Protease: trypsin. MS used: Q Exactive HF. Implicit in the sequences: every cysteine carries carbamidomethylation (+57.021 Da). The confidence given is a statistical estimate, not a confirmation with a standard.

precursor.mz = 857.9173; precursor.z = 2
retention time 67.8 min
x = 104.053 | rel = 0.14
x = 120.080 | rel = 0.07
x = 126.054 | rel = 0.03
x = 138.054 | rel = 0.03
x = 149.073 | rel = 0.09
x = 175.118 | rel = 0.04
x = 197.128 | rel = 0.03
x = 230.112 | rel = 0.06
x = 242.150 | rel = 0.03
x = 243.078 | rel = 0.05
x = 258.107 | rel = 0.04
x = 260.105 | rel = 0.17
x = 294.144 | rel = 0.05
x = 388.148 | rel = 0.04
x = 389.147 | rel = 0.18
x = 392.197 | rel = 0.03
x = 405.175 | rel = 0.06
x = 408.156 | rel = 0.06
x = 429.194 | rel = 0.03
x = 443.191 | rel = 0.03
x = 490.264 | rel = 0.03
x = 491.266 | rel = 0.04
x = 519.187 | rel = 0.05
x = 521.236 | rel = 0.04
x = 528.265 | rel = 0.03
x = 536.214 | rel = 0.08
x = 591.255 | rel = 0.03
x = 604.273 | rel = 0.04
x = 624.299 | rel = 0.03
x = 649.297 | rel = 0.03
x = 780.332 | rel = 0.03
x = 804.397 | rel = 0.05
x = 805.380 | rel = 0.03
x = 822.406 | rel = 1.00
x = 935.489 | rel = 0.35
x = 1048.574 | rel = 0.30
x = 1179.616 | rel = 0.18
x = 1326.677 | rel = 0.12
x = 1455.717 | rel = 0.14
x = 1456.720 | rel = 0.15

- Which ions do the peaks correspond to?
    822.41 y8
  935.49 y9
  1048.57 y10
  1179.62 y11
  389.15 b3
  260.11 b2
  1456.72 y13 M+1
  104.05 immonium M
  1455.72 y13
  1326.68 y12
  536.21 b4
  120.08 immonium F
  230.11 int. TGA
  408.16 int. EFM
  405.18 int. QEF
  519.19 b4-NH3
  243.08 b2-NH3
  804.40 y8-H2O
  258.11 int. QE
  175.12 y1
  521.24 int. EFML
  805.38 y8-NH3
  780.33 b6
  624.30 y6
  392.20 int. FML

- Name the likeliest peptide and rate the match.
  1) MQEFMLLPTGASSFR (firm)

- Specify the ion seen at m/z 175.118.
  Peak m/z 175.118 -> y1: the last residue (R), charge 1+.